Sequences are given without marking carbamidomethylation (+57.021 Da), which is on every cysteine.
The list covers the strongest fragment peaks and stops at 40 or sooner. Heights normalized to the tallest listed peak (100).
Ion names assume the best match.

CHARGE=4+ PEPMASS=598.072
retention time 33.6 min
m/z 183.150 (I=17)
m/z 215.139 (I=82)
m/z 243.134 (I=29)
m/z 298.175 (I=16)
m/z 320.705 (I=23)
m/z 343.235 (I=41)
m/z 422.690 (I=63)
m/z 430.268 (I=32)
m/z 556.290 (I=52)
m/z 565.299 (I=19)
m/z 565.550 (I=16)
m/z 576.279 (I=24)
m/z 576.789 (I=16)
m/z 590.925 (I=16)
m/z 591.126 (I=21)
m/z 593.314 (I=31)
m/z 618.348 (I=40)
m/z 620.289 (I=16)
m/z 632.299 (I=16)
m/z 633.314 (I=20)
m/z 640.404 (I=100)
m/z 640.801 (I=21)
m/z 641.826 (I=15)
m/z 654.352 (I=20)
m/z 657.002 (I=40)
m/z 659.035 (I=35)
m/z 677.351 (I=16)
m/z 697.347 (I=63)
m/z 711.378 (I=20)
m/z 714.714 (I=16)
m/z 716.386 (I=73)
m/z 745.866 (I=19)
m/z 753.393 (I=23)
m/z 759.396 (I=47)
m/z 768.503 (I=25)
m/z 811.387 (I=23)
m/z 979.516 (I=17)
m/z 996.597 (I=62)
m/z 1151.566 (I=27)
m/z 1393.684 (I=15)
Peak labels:
215.139,a2
243.134,b2
298.175,int. PIS
320.705,y6^2
343.235,y3
430.268,y4
618.348,y11-NH3^2
633.314,b11^2
640.404,y6
659.035,y17^3
697.347,b12^2
716.386,y19^3
745.866,b13^2
759.396,y20^3
768.503,y7
811.387,b14^2
996.597,y9
1393.684,b12
ID: LEGDHTIRQSQQPMKPISPVK
Confidence: 0.99
Other contenders: none found
Formula: C103H173N31O32S
Calculated monoisotopic mass: 2388.2584 Da
Matched intensity: 59%
From protein: TP53-binding protein 1 (TP53BP1, Q12888)
Position in protein: 1077-1097
Species: Homo sapiens

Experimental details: The biological material was derived from Homo sapiens. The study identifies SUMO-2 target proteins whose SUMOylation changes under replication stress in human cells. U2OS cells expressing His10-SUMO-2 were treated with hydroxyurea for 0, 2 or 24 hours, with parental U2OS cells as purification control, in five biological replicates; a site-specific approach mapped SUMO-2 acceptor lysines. Experimental condition: strain: U2OS; treatment: hydroxyurea; time: 24 h; extract: His10-SUMO-2 conjugate purification (denaturing). Enzyme: trypsin. Fragmentation was carried out by HCD.